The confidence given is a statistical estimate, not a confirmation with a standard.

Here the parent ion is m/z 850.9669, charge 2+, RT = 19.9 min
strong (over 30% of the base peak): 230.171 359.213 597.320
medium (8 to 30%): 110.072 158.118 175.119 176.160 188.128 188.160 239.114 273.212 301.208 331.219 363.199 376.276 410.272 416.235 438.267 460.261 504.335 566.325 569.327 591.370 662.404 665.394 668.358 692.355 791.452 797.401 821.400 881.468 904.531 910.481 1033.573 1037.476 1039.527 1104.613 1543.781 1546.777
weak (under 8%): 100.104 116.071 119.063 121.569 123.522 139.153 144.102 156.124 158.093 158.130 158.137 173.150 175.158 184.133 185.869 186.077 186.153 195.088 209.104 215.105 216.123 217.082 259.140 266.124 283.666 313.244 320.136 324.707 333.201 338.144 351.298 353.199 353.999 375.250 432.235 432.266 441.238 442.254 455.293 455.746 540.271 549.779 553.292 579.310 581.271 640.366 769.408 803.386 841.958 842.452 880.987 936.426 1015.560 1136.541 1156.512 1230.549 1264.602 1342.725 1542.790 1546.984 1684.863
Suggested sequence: (tmt)-ETHAELEASQK(tmt)
How sure: firm, 99%
Modifications: a TMT 6/10/11-plex tag on the N-terminus and a TMT 6/10/11-plex tag on K11
Formula: C67[13C]8H123N17[15N]2O25
Error: +2.7 ppm
Intensity explained: 57%
Bond coverage: 10 of 10
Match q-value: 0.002
Precursor neutral mass: 1699.919 Da
Termini: one end was not made by the enzyme
Residues the ladder does not order: none
Marked peaks: 110.072 -> imm. H, 209.104 -> int. HA, 230.171 -> whole tag, 239.114 -> int. TH, 320.136 -> int. HAE-H2O, 331.219 -> a1+, 338.144 -> int. HAE, 359.213 -> b1+, 376.276 -> y1+, 432.266 -> a2+, 442.254 -> b2-H2O+, 455.746 -> b6++, 460.261 -> b2+, 504.335 -> y2+, 569.327 -> a3+, 579.310 -> b3-H2O+, 591.370 -> y3+, 597.320 -> b3+, 640.366 -> a4+, 662.404 -> y4+, 668.358 -> b4+, 769.408 -> a5+, 791.452 -> y5+, 797.401 -> b5+, 841.958 -> parent-H2O++, 842.452 -> parent-NH3++, 904.531 -> y6+, 910.481 -> b6+, 1015.560 -> y7-H2O+, 1033.573 -> y7+, 1039.527 -> b7+, 1104.613 -> y8+, 1342.725 -> y10+

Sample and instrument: Species of origin: Mus musculus. Recorded for this sample: strain: C57BL/6 background; material: tibialis anterior muscle; health: mixed: healthy and Duchenne muscular dystrophy models; time: 16 weeks of age; multiplexed genotypes: wild type, mdx, mdx52 (3 mice each); fraction: IEF fraction 61. The sample was digested using trypsin. Instrument and fragmentation method: Q Exactive, HCD.